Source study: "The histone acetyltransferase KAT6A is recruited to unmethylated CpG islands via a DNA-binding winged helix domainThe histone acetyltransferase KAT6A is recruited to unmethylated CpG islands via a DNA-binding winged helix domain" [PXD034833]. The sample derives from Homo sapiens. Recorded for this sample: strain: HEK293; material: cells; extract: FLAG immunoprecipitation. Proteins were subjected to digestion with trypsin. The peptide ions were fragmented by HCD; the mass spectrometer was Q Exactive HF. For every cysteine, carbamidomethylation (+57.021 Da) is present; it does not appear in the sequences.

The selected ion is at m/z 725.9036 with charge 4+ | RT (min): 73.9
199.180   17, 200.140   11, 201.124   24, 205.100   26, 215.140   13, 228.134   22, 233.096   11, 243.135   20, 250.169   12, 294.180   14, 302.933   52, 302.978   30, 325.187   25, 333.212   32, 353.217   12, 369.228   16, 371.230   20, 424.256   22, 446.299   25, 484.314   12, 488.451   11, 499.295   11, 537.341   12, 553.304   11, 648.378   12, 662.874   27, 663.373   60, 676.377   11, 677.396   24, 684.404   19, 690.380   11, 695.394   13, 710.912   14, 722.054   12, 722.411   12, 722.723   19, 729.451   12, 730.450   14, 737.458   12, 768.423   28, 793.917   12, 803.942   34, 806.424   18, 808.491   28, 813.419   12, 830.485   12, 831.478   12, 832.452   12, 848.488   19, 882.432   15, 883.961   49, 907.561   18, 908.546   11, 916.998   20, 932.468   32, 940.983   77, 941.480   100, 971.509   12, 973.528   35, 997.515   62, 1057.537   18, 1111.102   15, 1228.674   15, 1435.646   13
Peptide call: ISLGLPVGAVINCADNTGAKNLYIISVK, near certain
Modifications: only the fixed ones; Monoisotopic mass: 2899.5841 Da; Precursor error: +0.4 ppm; Matched intensity: 49%; Protein: Large ribosomal subunit protein uL14 (RPL23, P62829); Position in protein: 16-43; Observed mass: 2899.585 Da
Interpreted peaks:
- b2, 201.124
- y4-17^2+, 215.140
- VGA internal, 228.134
- PVGA internal, 325.187
- y3, 333.212
- b4-18, 353.217
- b4, 371.230
- PVGAV internal, 424.256
- y4, 446.299
- b5, 484.314
- PVGAVI internal, 537.341
- y13^2+, 710.912
- y20^3+, 722.054
- b8, 737.458
- y14^2+, 768.423
- y15^2+, 803.942
- b9, 808.491
- y16^2+, 883.961
- b10, 907.561
- y17-17^2+, 932.468
- y17^2+, 940.983
- y17^2+ isotope, 941.480
- y18^2+, 997.515